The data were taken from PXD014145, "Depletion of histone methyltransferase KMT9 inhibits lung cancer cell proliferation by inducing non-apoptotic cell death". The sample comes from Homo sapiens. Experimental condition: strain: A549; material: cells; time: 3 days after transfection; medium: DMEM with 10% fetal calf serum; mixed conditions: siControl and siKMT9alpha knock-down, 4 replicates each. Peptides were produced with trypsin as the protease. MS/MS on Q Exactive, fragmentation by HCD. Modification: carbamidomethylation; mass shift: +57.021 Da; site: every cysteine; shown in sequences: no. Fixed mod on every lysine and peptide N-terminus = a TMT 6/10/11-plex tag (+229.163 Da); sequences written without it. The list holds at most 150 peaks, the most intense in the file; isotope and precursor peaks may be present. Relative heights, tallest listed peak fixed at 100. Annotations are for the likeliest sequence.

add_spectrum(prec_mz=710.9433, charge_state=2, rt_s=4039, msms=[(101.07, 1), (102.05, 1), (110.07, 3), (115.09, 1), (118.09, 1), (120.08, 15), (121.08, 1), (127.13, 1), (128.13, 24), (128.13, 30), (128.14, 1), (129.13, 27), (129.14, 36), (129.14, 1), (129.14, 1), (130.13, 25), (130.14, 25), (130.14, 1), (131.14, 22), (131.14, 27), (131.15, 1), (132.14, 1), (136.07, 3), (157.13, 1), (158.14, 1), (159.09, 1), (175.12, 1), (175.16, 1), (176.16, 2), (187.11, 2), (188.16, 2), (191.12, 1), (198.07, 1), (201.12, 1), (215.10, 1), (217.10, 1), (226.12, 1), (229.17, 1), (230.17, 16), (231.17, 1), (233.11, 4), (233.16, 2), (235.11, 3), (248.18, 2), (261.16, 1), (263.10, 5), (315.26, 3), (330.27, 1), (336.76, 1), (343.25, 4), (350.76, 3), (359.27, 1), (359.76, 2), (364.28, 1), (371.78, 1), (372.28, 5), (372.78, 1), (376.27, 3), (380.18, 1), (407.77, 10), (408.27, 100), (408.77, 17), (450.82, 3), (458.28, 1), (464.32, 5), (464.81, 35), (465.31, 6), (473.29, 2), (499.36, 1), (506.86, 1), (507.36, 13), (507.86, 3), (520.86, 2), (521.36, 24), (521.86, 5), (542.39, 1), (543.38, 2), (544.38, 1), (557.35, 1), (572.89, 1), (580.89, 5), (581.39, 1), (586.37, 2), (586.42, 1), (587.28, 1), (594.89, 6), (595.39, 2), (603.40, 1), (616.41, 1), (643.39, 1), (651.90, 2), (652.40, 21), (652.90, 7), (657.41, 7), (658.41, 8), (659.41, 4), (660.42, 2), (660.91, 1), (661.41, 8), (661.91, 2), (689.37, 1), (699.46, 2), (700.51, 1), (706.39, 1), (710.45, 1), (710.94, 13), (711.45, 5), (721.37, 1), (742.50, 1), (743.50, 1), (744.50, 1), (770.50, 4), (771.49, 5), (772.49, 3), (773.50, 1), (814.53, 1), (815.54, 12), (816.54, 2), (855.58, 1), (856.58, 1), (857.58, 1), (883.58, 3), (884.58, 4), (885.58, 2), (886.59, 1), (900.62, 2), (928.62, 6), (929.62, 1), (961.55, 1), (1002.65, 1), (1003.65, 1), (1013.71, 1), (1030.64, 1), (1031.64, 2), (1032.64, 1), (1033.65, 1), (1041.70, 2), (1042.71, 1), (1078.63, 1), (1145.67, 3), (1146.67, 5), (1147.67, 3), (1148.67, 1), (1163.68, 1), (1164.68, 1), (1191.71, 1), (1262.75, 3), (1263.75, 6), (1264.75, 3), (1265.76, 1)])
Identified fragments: 118.09: y1; 233.11: y2; 380.18: y3; 721.37: y6; 1078.63: y7; 343.25: b1; 700.51: b2; 815.54: b3; 928.62: b4; 464.81: b4++; 1041.70: b5; 521.36: b5++; 594.89: b6++; 652.40: b7++; 215.10: y2-H2O; 586.37: b6-NH3++; 643.39: b7-H2O++; 315.26: a1; 900.62: a4; 1013.71: a5; 710.94: precursor++; 699.46: internal KDII; 120.08: imm F; 230.17: cleaved tag; 127.13: tag reporter; 128.13: tag reporter; 128.13: tag reporter; 128.14: tag reporter; 129.13: tag reporter; 129.14: tag reporter; 129.14: tag reporter; 129.14: tag reporter; 130.13: tag reporter; 130.14: tag reporter; 130.14: tag reporter; 131.14: tag reporter; 131.14: tag reporter; 131.15: tag reporter; 121.08: imm F isotope; 132.14: tag reporter isotope; 231.17: cleaved tag isotope; 465.31: b4++ isotope; 521.86: b5++ isotope; 595.39: b6++ isotope; 652.90: b7++ isotope; 711.45: precursor++ isotope; 816.54: b3 isotope; 929.62: b4 isotope; 1042.71: b5 isotope
Proposed sequence: LKDIIFDV (0.99)
Elemental formula: C62[13C]8H115N11[15N]2O17; Precursor mass error: -1.6 ppm; Intensity explained: 56%; Bonds covered: 7 of 7; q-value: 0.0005; Protein: RNA ligase 1 (RLIG1, Q8N999); Location: 318-325; Residues the ladder does not order: none